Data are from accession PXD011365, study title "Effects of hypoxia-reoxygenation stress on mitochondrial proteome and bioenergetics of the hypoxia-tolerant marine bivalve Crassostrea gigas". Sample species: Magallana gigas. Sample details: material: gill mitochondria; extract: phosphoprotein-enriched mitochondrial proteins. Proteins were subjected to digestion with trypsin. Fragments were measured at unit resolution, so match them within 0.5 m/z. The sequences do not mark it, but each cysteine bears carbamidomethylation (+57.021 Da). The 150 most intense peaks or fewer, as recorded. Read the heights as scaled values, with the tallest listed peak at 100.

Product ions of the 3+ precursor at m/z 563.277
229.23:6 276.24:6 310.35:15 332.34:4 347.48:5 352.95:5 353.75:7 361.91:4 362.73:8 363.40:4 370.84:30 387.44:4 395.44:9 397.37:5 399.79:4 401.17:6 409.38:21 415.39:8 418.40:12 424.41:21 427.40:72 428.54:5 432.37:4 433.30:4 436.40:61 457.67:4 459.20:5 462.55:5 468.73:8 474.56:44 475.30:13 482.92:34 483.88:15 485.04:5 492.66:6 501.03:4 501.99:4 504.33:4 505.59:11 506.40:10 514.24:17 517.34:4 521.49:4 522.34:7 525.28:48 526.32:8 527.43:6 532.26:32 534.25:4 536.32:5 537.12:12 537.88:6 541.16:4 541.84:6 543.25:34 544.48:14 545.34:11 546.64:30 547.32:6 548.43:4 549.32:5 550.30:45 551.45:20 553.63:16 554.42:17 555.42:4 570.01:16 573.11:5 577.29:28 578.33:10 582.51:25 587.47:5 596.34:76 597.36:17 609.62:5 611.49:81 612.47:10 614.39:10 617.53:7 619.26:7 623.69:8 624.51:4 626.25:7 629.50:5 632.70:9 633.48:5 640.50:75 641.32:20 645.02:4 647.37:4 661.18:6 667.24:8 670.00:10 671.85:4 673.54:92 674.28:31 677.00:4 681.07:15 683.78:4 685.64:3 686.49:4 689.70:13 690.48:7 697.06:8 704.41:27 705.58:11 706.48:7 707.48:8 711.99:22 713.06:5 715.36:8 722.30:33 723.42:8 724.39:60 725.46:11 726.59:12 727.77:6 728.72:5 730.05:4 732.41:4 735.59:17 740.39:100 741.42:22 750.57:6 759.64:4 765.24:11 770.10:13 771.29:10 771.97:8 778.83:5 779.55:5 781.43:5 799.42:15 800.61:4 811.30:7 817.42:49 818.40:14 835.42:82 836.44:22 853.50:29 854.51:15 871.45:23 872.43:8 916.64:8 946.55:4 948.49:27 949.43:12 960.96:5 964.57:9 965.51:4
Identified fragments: 409.38 (b8++); 436.40 (y7++); 482.92 (b9++); 525.28 (y4); 526.32 (y4 isotope); 532.26 (b5-H2O); 550.30 (b5); 551.45 (b5 isotope); 570.01 (y10++); 582.51 (b11++); 596.34 (y5); 597.36 (y5 isotope); 647.37 (b6); 670.00 (y12++); 704.41 (b7); 705.58 (b7 isotope); 724.39 (y6); 725.46 (y6 isotope); 735.59 (y13++); 799.42 (b8-H2O); 800.61 (b8-H2O isotope); 817.42 (b8); 818.40 (b8 isotope); 871.45 (y7); 872.43 (y7 isotope); 964.57 (b9); 965.51 (b9 isotope)
Best candidate: MSMSLPGLFQATNYK, 0.99
Molecular formula: C75H118N18O22S2 | Explained intensity: 29% | Bonds covered: 9 of 14 | Neutral mass: 1686.809 Da